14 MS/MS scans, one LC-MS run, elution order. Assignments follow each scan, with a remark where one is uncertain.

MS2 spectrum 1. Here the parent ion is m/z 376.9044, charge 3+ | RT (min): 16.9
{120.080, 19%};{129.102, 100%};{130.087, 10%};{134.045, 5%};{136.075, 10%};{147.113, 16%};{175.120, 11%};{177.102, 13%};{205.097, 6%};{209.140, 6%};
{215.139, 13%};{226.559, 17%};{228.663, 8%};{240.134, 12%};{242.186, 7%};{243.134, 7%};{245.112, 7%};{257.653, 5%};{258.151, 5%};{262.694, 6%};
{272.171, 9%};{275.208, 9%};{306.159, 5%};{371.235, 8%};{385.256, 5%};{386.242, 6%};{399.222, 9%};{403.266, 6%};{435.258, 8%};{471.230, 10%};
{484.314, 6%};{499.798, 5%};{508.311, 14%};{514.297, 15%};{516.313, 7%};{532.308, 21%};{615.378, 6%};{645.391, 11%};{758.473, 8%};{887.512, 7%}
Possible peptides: {"LKELIEQKK": 0.99}
Mass error: -0.0 ppm | Explained intensity: 58% | Cleavages seen: 8 of 8 | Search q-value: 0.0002
Annotation: 147.11 y1, 275.21 y2, 403.27 y3, 532.31 y4, 645.39 y5, 758.47 y6, 887.51 y7, 508.31 y8++, 242.19 b2, 371.24 b3, 484.31 b4, 129.10 y1-H2O, 130.09 y1-NH3, 385.26 y3-H2O, 386.24 y3-NH3, 514.30 y4-H2O, 257.65 y4-H2O++, 435.26 y7-H2O++, 499.80 y8-NH3++

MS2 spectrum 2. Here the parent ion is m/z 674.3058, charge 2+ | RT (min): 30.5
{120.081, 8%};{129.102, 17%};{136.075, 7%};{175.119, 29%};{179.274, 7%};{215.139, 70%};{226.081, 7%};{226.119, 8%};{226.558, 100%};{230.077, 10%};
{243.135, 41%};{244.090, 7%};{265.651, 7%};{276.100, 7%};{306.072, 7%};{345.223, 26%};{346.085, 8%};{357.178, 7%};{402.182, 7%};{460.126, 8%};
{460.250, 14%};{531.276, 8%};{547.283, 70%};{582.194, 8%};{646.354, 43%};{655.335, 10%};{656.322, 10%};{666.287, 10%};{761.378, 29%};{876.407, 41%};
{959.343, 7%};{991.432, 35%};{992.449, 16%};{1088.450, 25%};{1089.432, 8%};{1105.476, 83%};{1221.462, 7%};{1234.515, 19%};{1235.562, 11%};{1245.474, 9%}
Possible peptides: {"LENDDDVSDVAR": 0.99}
Mass error: +1.5 ppm | Explained intensity: 65% | Cleavages seen: 10 of 11 | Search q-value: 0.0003
Annotation: 175.12 y1, 345.22 y3, 460.25 y4, 547.28 y5, 646.35 y6, 761.38 y7, 876.41 y8, 991.43 y9, 1105.48 y10, 1234.52 y11, 243.14 b2, 357.18 b3, 1088.45 y10-NH3, 215.14 a2, 230.08 internal-ND, 346.09 internal-DDD

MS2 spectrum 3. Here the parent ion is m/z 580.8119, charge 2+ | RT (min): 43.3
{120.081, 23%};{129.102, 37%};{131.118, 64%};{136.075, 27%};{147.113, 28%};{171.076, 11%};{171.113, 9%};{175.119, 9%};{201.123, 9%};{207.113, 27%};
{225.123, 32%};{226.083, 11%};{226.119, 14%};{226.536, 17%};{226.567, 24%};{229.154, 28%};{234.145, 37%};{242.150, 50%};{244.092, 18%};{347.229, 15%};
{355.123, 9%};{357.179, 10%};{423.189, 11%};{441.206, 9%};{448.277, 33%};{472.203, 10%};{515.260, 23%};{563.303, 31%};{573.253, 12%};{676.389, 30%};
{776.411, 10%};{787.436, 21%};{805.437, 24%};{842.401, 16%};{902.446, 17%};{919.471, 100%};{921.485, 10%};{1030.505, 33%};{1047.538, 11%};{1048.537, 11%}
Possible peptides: {"IQNELDTLSK": 0.99}
Mass error: +0.7 ppm | Explained intensity: 62% | Cleavages seen: 9 of 9 | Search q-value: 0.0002
Annotation: 147.11 y1, 234.15 y2, 347.23 y3, 448.28 y4, 563.30 y5, 676.39 y6, 805.44 y7, 919.47 y8, 1047.54 y9, 242.15 b2, 129.10 y1-H2O, 902.45 y8-NH3, 1030.51 y9-NH3, 515.26 y9-H2O++, 225.12 b2-NH3, 201.12 internal-LS, 226.08 internal-NE-H2O, 244.09 internal-NE, 357.18 internal-NEL, 472.20 internal-NELD, 1048.54 y9 isotope

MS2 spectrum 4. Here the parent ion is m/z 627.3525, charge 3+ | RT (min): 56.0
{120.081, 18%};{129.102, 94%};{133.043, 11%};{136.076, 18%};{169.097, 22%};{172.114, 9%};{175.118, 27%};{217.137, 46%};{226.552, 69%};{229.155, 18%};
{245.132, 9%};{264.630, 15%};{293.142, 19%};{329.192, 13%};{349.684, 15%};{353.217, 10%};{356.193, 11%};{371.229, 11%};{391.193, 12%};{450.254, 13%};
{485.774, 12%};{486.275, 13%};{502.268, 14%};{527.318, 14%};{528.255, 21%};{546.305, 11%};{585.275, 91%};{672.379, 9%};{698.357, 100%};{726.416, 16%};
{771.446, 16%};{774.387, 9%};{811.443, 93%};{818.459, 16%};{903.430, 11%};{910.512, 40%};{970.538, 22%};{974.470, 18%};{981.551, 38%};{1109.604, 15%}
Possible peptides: {"MLKEIGVQAVIIGHSER": 0.99}
Mass error: +0.4 ppm | Explained intensity: 67% | Cleavages seen: 12 of 16 | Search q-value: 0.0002
Annotation: 175.12 y1, 391.19 y3, 528.26 y4, 264.63 y4++, 585.28 y5, 293.14 y5++, 698.36 y6, 349.68 y6++, 811.44 y7, 910.51 y8, 981.55 y9, 1109.60 y10, 818.46 y15++, 245.13 b2, 502.27 b4, 672.38 b6, 771.45 b7, 450.25 b8++, 970.54 b9, 485.77 b9++, 546.31 y10-H2O++, 217.14 a2, 353.22 internal-LKE-H2O, 356.19 internal-GVQA, 371.23 internal-LKE, 486.28 b9++ isotope

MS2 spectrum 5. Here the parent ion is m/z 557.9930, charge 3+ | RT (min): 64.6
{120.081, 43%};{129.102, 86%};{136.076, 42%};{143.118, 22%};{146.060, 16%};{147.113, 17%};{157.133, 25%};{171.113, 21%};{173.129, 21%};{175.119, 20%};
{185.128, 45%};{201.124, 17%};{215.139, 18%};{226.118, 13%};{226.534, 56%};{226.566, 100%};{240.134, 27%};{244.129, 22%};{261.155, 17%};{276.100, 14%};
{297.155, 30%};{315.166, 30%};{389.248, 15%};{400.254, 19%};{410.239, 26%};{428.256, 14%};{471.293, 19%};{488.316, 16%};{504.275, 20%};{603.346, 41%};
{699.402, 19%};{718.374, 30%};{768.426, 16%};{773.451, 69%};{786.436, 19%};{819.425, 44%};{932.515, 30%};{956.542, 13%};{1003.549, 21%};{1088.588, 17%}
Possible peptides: {"KAASILDSLGLVDKNK": 0.99}
Mass error: +0.3 ppm | Explained intensity: 34% | Cleavages seen: 11 of 15 | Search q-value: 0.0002
Annotation: 147.11 y1, 261.16 y2, 389.25 y3, 504.28 y4, 603.35 y5, 773.45 y7, 1088.59 y10, 471.29 b5, 699.40 b7, 786.44 b8, 956.54 b10, 129.10 y1-H2O, 244.13 y2-NH3, 768.43 b8-H2O

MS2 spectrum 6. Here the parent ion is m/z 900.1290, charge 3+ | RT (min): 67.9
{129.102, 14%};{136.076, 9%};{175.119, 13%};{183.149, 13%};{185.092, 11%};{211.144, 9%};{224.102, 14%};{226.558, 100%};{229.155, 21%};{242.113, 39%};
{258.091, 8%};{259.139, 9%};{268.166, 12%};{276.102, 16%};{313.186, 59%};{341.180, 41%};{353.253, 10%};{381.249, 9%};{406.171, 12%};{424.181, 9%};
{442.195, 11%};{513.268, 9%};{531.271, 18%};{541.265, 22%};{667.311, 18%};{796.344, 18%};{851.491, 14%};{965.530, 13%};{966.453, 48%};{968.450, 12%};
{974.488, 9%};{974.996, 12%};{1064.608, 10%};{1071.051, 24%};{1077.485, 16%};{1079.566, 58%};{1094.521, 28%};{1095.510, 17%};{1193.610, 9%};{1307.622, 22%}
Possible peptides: {"EAPSGVPIGIKDNINVQGIETTC(cam)ASK": 0.90}
Mass error: +0.3 ppm | Explained intensity: 53% | Cleavages seen: 8 of 25 | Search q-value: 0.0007
Annotation: 667.31 y6, 796.34 y7, 966.45 y9, 1094.52 y10, 1307.62 y12, 974.49 y18++, 1079.57 y20++, 442.20 b5, 541.27 b6, 129.10 y1-H2O, 224.10 y4-H2O++, 1077.49 y10-NH3, 1071.05 y20-NH3++, 424.18 b5-H2O, 513.27 a6, 242.11 internal-PSG, 268.17 internal-PIG, 341.18 internal-PSGV, 381.25 internal-PIGI, 975.00 y18++ isotope

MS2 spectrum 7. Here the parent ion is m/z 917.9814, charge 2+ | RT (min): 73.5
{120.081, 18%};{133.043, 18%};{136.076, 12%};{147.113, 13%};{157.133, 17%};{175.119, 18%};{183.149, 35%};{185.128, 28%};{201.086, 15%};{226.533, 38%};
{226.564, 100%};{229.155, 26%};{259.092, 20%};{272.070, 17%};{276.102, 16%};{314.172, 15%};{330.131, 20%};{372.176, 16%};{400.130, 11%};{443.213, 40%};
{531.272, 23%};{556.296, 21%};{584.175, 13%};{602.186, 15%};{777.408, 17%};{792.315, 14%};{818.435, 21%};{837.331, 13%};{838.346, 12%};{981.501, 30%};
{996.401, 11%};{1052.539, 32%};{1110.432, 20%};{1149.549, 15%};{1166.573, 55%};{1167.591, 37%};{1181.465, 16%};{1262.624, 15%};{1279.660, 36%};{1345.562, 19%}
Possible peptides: {"LAEELLNAYNNTGTAIK": 0.99}
Mass error: +0.5 ppm | Explained intensity: 42% | Cleavages seen: 9 of 16 | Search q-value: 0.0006
Annotation: 147.11 y1, 818.44 y8, 981.50 y9, 1052.54 y10, 1166.57 y11, 1279.66 y12, 185.13 b2, 314.17 b3, 443.21 b4, 556.30 b5, 1149.55 y11-NH3, 1262.62 y12-NH3, 157.13 a2, 330.13 internal-AEE, 372.18 internal-EEL, 136.08 Y immonium

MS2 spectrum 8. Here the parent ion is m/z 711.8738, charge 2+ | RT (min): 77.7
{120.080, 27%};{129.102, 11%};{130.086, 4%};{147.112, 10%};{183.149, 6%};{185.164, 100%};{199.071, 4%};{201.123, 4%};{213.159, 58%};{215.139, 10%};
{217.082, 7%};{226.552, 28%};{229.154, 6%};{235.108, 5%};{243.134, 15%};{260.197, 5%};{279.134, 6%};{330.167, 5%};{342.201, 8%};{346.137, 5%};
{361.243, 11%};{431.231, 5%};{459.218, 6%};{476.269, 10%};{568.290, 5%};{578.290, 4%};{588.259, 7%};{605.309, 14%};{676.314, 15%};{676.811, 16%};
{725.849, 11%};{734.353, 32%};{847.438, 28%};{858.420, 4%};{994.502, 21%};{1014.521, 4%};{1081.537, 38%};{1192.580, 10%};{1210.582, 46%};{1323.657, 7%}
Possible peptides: {"VLESFLEEDTLK": 0.99}
Mass error: +2.9 ppm | Explained intensity: 78% | Cleavages seen: 11 of 11 | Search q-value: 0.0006
Annotation: 147.11 y1, 260.20 y2, 361.24 y3, 476.27 y4, 605.31 y5, 734.35 y6, 847.44 y7, 994.50 y8, 1081.54 y9, 1210.58 y10, 1323.66 y11, 213.16 b2, 342.20 b3, 129.10 y1-H2O, 130.09 y1-NH3, 1192.58 y10-H2O, 185.16 a2, 199.07 internal-ES-H2O, 215.14 internal-TL, 217.08 internal-ES, 235.11 internal-SF, 243.13 internal-LE, 330.17 internal-LES, 120.08 F immonium

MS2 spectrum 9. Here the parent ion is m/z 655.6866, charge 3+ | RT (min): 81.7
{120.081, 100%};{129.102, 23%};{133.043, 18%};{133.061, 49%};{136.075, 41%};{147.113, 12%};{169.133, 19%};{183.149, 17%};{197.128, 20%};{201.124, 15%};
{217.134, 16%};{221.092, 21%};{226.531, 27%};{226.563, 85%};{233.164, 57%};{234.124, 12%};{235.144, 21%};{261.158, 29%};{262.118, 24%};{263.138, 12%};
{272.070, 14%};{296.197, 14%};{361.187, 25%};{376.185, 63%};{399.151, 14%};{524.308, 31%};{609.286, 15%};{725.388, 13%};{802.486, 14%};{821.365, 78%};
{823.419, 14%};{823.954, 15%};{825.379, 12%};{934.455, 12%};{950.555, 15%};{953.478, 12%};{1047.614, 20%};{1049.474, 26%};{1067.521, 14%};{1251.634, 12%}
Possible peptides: {"YGVPVVVALNKFESDTAR": 0.90}
Mass error: +0.6 ppm | Explained intensity: 23% | Cleavages seen: 6 of 17 | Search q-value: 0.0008
Annotation: 825.38 y7, 953.48 y8, 1067.52 y9, 1251.63 y11, 725.39 y13++, 221.09 b2, 296.20 internal-VPV, 120.08 F immonium, 136.08 Y immonium

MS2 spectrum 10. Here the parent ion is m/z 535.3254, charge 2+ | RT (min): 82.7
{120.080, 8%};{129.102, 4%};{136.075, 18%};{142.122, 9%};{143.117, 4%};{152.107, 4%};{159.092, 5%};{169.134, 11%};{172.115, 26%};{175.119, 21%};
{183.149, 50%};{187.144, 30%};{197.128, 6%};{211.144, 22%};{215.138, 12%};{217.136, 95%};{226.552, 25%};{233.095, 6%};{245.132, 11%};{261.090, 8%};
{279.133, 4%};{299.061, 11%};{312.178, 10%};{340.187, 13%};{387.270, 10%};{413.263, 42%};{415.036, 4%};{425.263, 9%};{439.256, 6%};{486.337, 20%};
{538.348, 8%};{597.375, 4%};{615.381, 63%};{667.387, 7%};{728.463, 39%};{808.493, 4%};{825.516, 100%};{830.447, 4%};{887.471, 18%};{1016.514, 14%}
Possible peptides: {"MIPLEVIVR": 0.99}
Mass error: -0.3 ppm | Explained intensity: 65% | Cleavages seen: 6 of 8 | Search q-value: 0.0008
Annotation: 175.12 y1, 387.27 y3, 486.34 y4, 615.38 y5, 728.46 y6, 825.52 y7, 413.26 y7++, 245.13 b2, 597.38 y5-H2O, 808.49 y7-NH3, 217.14 a2, 183.15 internal-IP-CO, 211.14 internal-IP, 340.19 internal-PLE, 439.26 internal-PLEV

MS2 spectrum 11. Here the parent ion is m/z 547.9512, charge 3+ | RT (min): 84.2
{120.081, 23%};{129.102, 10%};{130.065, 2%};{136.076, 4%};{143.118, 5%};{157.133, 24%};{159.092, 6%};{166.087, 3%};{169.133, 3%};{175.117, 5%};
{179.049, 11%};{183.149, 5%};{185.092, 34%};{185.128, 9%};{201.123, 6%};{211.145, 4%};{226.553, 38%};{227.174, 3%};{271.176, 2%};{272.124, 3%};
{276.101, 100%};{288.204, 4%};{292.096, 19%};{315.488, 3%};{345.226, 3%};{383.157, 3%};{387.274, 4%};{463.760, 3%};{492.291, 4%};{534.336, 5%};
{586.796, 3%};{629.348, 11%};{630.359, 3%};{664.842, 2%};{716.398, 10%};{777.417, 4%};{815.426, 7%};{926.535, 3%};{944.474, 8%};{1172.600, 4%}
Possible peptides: {"ALEGVDIEWHFIGR": 0.98}
Mass error: +0.4 ppm | Explained intensity: 28% | Cleavages seen: 9 of 13 | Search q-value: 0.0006
Annotation: 175.12 y1, 345.23 y3, 492.29 y4, 629.35 y5, 815.43 y6, 944.47 y7, 1172.60 y9, 586.80 y9++, 664.84 y11++, 185.13 b2, 157.13 a2, 272.12 internal-GVD, 120.08 F immonium, 159.09 W immonium

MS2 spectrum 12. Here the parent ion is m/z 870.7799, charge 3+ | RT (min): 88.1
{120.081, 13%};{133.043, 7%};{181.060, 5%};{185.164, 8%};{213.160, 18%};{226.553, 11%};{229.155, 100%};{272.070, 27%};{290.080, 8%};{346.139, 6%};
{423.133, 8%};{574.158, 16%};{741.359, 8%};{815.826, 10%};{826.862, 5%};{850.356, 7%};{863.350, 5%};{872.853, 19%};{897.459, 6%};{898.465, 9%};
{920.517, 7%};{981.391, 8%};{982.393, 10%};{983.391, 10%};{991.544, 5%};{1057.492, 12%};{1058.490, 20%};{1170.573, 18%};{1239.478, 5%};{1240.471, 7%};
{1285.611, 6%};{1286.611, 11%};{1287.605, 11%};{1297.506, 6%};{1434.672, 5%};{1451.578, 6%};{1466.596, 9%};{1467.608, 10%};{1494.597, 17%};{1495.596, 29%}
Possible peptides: {"VLVPDSAHGTNPASAAMAGFEVVELK": 0.60, "other": 0.40}
Annotation: 920.52 y8, 991.54 y9, 213.16 b2, 1170.57 b12-H2O, 185.16 a2, 120.08 F immonium

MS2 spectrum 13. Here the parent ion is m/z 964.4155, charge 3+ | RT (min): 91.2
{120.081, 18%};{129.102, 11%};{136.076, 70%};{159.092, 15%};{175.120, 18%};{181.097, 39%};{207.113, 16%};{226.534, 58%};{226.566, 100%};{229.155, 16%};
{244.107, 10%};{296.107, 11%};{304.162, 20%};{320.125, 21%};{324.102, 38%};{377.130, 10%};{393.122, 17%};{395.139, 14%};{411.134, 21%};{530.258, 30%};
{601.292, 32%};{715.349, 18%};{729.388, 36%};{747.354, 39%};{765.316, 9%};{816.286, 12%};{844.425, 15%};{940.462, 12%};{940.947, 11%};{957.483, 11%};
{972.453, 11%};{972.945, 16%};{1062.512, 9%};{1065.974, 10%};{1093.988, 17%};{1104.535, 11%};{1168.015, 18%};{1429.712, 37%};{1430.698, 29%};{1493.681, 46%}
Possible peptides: {"YC(cam)SFFGWADYTPYEM(ox)IDKAPEER": 0.99}
Mass error: -0.3 ppm | Explained intensity: 58% | Cleavages seen: 13 of 22 | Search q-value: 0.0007
Annotation: 175.12 y1, 304.16 y2, 530.26 y4, 601.29 y5, 729.39 y6, 844.43 y7, 957.48 y8, 1104.54 y9, 1493.68 y12, 747.35 y12++, 972.45 y16++, 1093.99 y18++, 324.10 b2, 411.13 b3, 940.46 y8-NH3, 715.35 y12-CH4SO++, 393.12 b3-H2O, 296.11 a2, 244.11 internal-GW, 377.13 internal-C(cam)SF-H2O, 395.14 internal-C(cam)SF, 765.32 internal-PYEM(ox)ID, 120.08 F immonium, 136.08 Y immonium, 159.09 W immonium

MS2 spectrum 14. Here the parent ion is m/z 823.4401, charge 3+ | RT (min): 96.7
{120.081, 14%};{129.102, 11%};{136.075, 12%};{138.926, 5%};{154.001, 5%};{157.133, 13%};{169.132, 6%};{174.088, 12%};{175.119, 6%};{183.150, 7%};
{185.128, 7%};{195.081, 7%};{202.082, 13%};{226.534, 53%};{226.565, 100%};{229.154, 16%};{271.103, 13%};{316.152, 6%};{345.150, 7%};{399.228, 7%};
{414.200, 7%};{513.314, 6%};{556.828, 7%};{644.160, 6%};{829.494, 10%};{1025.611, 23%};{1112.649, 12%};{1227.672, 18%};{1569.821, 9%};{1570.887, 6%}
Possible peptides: {"NSSVEVVAINDLDSPVTLAHLFK": 0.90}
Mass error: +1.1 ppm | Explained intensity: 38% | Cleavages seen: 6 of 22 | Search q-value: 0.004
Annotation: 829.49 y7, 1025.61 y9, 513.31 y9++, 1112.65 y10, 556.83 y10++, 1227.67 y11, 1569.82 y14, 202.08 b2, 129.10 y1-H2O, 271.10 b3-H2O, 174.09 a2, 316.15 internal-SVE, 414.20 internal-AIND, 120.08 F immonium

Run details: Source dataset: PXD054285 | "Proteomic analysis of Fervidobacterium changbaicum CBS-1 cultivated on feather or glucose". Organism(s): Fervidobacterium changbaicum. Sample details: strain: CBS-1; genome: CP026721. The proteins underwent trypsin digestion. Run on Orbitrap Exploris 480.